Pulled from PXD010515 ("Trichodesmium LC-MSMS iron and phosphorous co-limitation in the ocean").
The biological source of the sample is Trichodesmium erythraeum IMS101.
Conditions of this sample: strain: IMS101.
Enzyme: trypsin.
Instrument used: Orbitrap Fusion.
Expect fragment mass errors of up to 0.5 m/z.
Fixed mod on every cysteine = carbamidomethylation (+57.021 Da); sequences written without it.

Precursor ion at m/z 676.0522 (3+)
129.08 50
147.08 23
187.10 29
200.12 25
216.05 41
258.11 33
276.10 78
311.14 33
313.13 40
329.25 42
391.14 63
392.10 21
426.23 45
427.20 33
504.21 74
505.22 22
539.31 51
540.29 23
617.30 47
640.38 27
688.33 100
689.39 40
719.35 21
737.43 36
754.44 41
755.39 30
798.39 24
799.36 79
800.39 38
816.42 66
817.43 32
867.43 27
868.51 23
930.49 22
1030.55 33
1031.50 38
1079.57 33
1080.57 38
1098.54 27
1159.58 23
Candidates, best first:
- SKLPTLNIETIQAIIDEK - secure
Elemental formula: C90H156N22O30; Calculated mass: 2025.1358 Da; Matched intensity: 59%; Backbone bonds with an ion: 14 of 17; Measured neutral mass: 2025.135 Da
Identified fragments:
* 129.08 = y1-H2O
* 147.08 = y1
* 216.05 = b2
* 276.10 = y2
* 311.14 = b3-H2O
* 329.25 = b3
* 391.14 = y3
* 392.10 = y3 isotope
* 426.23 = b4
* 504.21 = y4
* 505.22 = y4 isotope
* 617.30 = y5
* 640.38 = b6
* 688.33 = y6
* 689.39 = y6 isotope
* 754.44 = b7
* 798.39 = y7-H2O
* 816.42 = y7
* 817.43 = y7 isotope
* 1030.55 = y9
* 1159.58 = y10